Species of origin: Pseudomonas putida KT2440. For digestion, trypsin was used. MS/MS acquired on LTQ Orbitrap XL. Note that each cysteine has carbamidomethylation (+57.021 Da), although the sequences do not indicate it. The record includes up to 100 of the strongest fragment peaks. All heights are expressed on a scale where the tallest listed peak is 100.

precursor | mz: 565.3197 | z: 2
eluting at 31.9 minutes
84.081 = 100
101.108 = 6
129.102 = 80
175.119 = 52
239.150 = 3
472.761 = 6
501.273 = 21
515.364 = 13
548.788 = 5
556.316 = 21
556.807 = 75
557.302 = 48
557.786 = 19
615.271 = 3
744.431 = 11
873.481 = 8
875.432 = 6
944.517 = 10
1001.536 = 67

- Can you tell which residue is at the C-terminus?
  Arginine (R)

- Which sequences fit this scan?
  1) KGAENDLVKR, probability 0.99

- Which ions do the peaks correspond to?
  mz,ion
84.081,imm(K-NH3)
556.807,parent-NH3++
1001.536,y_9
175.119,y_1
501.273,y_9++
556.316,parent-H2O++
515.364,y_4
744.431,y_6
944.517,y_8
873.481,y_7
472.761,y_8++
101.108,a_1
615.271,b_6
239.150,b_3-H2O